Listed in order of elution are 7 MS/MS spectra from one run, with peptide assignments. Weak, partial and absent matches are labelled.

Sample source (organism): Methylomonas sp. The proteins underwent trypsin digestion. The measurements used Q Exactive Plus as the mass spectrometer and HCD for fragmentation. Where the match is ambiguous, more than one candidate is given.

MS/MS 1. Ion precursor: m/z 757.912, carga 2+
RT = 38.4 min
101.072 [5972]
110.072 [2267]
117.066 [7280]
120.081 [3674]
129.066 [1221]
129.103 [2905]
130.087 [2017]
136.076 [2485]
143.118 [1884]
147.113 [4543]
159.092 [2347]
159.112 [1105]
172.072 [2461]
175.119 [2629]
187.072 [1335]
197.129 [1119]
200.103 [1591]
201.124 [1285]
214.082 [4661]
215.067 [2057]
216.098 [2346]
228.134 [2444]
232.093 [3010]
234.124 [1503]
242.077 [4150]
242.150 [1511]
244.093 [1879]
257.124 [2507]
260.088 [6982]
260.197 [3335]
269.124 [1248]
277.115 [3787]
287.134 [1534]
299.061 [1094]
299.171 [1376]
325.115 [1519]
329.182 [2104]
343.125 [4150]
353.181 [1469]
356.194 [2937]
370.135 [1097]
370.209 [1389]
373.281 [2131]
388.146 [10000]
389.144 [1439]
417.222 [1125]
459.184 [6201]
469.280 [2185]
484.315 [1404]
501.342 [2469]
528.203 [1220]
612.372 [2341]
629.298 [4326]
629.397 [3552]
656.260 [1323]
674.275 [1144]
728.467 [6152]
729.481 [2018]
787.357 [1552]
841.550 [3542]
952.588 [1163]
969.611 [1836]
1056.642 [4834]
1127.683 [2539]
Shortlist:
#1 (+57.02)-SDQASQIVQQILK: moderate, 70%
#2 other: very low, 30%
Matched peaks: Imm-Q = 101.072 | a1 = 117.066 | y1-H2O = 129.103 | y1-NH3 = 130.087 | y1 = 147.113 | internal-QA = 200.103 | internal-SQ = 216.098 | internal-VQ = 228.134 | a2 = 232.093 | b2-H2O = 242.077 | internal-QI = 242.150 | internal-DQ = 244.093 | internal-QQ = 257.124 | b2 = 260.088 | y2 = 260.197 | internal-QAS-H2O = 269.124 | internal-QAS = 287.134 | internal-SQI = 329.182 | internal-VQQ = 356.194 | b3-H2O = 370.135 | internal-QQI = 370.209 | y3 = 373.281 | b3 = 388.146 | b4 = 459.184 | internal-QIVQ = 469.280 | y4-NH3 = 484.315 | y4 = 501.342 | b5-H2O = 528.203 | y5-NH3 = 612.372 | y5 = 629.397 | b6-H2O = 656.260 | b6 = 674.275 | y6 = 728.467 | b7 = 787.357 | y7 = 841.550 | y8-NH3 = 952.588 | y8 = 969.611 | y9 = 1056.642 | y10 = 1127.683

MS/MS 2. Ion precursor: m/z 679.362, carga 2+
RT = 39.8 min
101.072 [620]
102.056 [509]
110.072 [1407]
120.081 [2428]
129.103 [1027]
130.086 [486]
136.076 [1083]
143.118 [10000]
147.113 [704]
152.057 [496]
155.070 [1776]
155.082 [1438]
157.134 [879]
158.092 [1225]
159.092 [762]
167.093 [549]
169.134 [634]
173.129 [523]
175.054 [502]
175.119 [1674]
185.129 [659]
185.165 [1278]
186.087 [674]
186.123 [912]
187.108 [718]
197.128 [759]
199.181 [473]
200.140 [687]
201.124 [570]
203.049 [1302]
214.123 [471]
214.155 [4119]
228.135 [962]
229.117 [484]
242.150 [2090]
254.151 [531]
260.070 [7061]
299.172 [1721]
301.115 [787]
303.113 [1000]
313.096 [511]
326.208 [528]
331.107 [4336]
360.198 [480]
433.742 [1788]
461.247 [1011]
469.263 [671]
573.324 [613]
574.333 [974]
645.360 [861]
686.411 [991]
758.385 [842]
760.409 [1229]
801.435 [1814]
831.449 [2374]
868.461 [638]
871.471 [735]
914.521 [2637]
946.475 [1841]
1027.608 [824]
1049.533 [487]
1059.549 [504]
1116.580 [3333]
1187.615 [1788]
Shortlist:
#1 (+57.02)-LAGLDAWITGQR: high, 85%
#2 other: very low, 15%
PTMs: carbamidomethylation on the N-terminus
Elemental formula: C60H96N18O18
Monoisotopic mass: 1356.7150 Da
Intensity explained: 43%
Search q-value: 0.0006
Stretches of unproven order: G10-Q11
Matched peaks: Imm-Q = 101.072 | a1 = 143.118 | y1-NH3 = 158.092 | Imm-W = 159.092 | y1 = 175.119 | internal-GQ = 186.087 | internal-LD-CO = 201.124 | a2 = 214.155 | internal-LD = 229.117 | b2 = 242.150 | b3 = 299.172 | y3 = 360.198 | y4 = 461.247 | y5 = 574.333 | y6 = 760.409 | y7 = 831.449 | y8 = 946.475 | y9 = 1059.549 | y10 = 1116.580 | y11 = 1187.615

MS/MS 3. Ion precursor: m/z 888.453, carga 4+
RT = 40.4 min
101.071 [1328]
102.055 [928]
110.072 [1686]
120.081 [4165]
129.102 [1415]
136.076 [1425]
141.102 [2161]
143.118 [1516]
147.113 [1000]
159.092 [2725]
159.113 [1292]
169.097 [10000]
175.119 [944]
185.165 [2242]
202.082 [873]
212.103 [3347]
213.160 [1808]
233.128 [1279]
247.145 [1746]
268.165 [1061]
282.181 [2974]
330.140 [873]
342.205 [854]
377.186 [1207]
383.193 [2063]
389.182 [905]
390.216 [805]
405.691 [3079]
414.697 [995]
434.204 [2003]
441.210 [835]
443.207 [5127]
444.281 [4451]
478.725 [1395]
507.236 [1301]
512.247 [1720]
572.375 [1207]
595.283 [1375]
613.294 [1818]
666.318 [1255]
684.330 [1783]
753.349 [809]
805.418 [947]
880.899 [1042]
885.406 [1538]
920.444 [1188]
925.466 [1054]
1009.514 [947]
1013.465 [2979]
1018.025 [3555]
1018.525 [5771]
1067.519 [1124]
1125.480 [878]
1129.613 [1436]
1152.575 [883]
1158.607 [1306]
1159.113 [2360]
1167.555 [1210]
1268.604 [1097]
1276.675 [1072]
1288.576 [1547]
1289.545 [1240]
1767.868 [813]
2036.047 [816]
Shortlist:
#1 AMASATVTSGGGAGIPAIPAVDFTQFGEIEEKPLSK picked at isotope +3: low, 55%
#2 AMASATVTSGGGAGIPAIPAVDFTQ(+0.98)FGEIEEKPLSK picked at isotope +2: very low, 5%
#3 other: low, 40%
The 1 Da shift has two readings: isotope or deamidation.
Matched peaks, assuming the first: Imm-Q = 101.071 | Imm-E = 102.055 | Imm-F = 120.081 | y1-H2O = 129.102 | y1 = 147.113 | y6-H2O++ = 342.205 | y4 = 444.281 | y5 = 572.375 | y16-NH3++ = 925.466 | y18-NH3++ = 1009.514 | y18++ = 1018.025 | y18++ isotope = 1018.525 | y10 = 1129.613 | y21++ = 1158.607 | y21++ isotope = 1159.113 | y11 = 1276.675 | y15 = 1767.868

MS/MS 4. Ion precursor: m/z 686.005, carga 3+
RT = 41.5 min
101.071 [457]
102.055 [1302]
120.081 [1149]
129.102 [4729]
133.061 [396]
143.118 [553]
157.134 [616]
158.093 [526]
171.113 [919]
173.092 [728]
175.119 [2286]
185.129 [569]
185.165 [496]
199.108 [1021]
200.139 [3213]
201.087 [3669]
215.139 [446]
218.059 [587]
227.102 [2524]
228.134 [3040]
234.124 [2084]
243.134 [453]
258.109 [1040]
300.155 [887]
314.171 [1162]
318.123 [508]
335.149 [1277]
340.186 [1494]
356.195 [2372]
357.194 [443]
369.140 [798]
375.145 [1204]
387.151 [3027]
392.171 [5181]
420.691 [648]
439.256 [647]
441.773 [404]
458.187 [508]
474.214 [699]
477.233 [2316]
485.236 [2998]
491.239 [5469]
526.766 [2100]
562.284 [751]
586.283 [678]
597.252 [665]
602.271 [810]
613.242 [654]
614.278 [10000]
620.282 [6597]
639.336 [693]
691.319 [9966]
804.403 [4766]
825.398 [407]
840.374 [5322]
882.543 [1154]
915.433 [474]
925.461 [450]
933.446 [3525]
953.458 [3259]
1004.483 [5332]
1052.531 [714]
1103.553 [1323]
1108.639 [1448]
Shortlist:
#1 (+57.02)-VAQEEPELVAELAEVGC(+57.02)R: low, 60%
#2 other: low, 40%
Matched peaks: Imm-Q = 101.071 | Imm-E = 102.055 | a1 = 129.102 | internal-VA-CO = 143.118 | internal-LA-CO = 157.134 | y1-NH3 = 158.093 | internal-VA = 171.113 | internal-AE-CO = 173.092 | y1 = 175.119 | internal-LA = 185.129 | internal-EP-CO = 199.108 | a2 = 200.139 | internal-AE = 201.087 | internal-EL-CO = 215.139 | internal-GC(+57.02) = 218.059 | internal-EP = 227.102 | b2 = 228.134 | internal-EL = 243.134 | internal-QE = 258.109 | internal-VAE = 300.155 | internal-AEL = 314.171 | y2-NH3 = 318.123 | y2 = 335.149 | internal-PEL = 340.186 | b3 = 356.195 | internal-QEE-H2O = 369.140 | y3-NH3 = 375.145 | internal-QEE = 387.151 | y3 = 392.171 | internal-PELV = 439.256 | internal-AQEE = 458.187 | y4-NH3 = 474.214 | b4 = 485.236 | y4 = 491.239 | a5 = 586.283 | b5-NH3 = 597.252 | y5-H2O = 602.271 | b5 = 614.278 | y5 = 620.282 | internal-PELVAE = 639.336 | y6 = 691.319 | y7 = 804.403 | b7 = 840.374 | y8-H2O = 915.433 | a8 = 925.461 | y8 = 933.446 | b8 = 953.458 | y9 = 1004.483 | b9 = 1052.531 | y10 = 1103.553

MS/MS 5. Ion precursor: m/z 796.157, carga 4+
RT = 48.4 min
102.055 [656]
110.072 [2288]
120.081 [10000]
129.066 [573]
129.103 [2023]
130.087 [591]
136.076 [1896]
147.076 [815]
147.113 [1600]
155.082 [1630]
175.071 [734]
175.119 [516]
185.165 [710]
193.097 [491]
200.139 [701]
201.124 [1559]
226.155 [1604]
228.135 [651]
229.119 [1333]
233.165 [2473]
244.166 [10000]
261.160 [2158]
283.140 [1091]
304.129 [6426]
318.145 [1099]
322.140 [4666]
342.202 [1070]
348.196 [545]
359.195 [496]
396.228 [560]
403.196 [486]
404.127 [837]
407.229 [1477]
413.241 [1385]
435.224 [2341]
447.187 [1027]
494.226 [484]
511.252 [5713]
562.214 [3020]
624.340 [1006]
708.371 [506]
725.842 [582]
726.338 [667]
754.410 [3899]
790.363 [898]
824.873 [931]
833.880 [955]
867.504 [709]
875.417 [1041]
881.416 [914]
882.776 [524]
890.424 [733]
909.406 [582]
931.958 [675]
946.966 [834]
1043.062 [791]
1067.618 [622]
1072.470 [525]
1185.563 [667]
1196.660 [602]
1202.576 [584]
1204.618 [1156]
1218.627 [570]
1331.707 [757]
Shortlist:
#1 SSFIVPGYEDPLHYLHQESLLPANLDPK picked at isotope +2: high, 90%
PTMs: none
Elemental formula: C147H219N35O44
Monoisotopic mass: 3178.5975 Da
Intensity explained: 77%
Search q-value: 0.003
Stretches of unproven order: P6-D10, P11-Q17, S19-L21, P22-L25
Matched peaks: Imm-E = 102.055 | Imm-H = 110.072 | Imm-F = 120.081 | y1-H2O = 129.103 | y1-NH3 = 130.087 | Imm-Y = 136.076 | a2 = 147.076 | y1 = 147.113 | internal-PG = 155.082 | b2 = 175.071 | internal-NL-CO = 200.139 | internal-SL = 201.124 | y2-H2O = 226.155 | internal-NL = 228.135 | internal-LD = 229.119 | internal-FI-CO = 233.165 | y2 = 244.166 | internal-FI = 261.160 | internal-PAN = 283.140 | b3-H2O = 304.129 | internal-PGY = 318.145 | b3 = 322.140 | y3 = 359.195 | internal-LPAN = 396.228 | a4 = 407.229 | b4 = 435.224 | internal-PGYE = 447.187 | internal-PANLD = 511.252 | internal-PGYED = 562.214 | y7 = 754.410 | y23+++ = 882.776 | y18++ = 1043.062 | y10 = 1067.618 | y11 = 1196.660

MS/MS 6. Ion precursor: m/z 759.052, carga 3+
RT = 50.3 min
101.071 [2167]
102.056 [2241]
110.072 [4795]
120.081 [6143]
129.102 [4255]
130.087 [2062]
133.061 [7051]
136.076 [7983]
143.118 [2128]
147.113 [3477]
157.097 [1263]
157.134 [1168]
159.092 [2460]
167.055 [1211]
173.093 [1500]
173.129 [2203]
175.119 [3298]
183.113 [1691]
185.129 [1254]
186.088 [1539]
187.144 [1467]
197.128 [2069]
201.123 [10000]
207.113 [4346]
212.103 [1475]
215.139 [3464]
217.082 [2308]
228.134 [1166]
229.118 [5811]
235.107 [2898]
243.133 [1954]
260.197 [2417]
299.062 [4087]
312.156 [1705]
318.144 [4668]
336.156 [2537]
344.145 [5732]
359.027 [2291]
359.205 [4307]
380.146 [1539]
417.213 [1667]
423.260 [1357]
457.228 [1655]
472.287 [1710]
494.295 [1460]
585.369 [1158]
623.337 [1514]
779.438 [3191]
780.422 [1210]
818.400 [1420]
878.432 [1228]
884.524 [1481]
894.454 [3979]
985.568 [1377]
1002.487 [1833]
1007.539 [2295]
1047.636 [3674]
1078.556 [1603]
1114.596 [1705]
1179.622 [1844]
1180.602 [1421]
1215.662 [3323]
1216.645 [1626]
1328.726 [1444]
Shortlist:
#1 AYTVFGQSEITALDGVEAYLK: very high, 98%
PTMs: none
Elemental formula: C104H159N23O34
Monoisotopic mass: 2274.1420 Da
Intensity explained: 36%
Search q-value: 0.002
Stretches of unproven order: A1-Y2, V4-I10, T11-A12, G15-V16
Matched peaks: Imm-Q = 101.071 | Imm-E = 102.056 | Imm-F = 120.081 | y1-H2O = 129.102 | y1-NH3 = 130.087 | Imm-Y = 136.076 | y1 = 147.113 | a2 = 207.113 | b2 = 235.107 | y2 = 260.197 | b3-H2O = 318.144 | b3 = 336.156 | b4-H2O = 417.213 | y3 = 423.260 | y4 = 494.295 | y5 = 623.337 | y7 = 779.438 | y8 = 894.454 | y9 = 1007.539 | y11 = 1179.622

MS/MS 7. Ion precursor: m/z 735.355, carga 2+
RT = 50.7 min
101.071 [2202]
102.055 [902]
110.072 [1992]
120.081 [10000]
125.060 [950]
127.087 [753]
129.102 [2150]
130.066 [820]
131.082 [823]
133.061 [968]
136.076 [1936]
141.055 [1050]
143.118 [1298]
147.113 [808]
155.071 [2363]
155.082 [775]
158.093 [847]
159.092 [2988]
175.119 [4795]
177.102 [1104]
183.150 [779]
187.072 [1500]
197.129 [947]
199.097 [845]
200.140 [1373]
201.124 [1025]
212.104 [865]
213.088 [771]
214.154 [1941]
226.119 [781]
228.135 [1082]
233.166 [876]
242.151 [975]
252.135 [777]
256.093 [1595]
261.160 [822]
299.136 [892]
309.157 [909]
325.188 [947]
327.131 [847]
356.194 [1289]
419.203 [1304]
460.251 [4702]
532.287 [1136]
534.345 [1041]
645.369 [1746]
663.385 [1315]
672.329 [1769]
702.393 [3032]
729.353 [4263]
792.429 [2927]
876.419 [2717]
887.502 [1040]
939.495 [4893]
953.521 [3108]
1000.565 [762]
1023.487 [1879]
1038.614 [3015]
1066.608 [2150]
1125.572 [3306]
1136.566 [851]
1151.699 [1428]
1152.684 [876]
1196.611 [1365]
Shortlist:
#1 AN(+0.98)SAWFEEFLVR: very high, 98%
PTMs: deamidation on N2
Elemental formula: C69H96N16O20
Monoisotopic mass: 1468.6987 Da
Intensity explained: 36%
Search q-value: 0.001
Stretches of unproven order: A1-N2, F9-V11
Matched peaks: Imm-E = 102.055 | Imm-F = 120.081 | y1-NH3 = 158.093 | Imm-W = 159.092 | y1 = 175.119 | b2 = 187.072 | b3-H2O = 256.093 | b4-H2O = 327.131 | y4 = 534.345 | y5-H2O = 645.369 | y5 = 663.385 | y6 = 792.429 | y7 = 939.495 | y8 = 1125.572 | y9 = 1196.611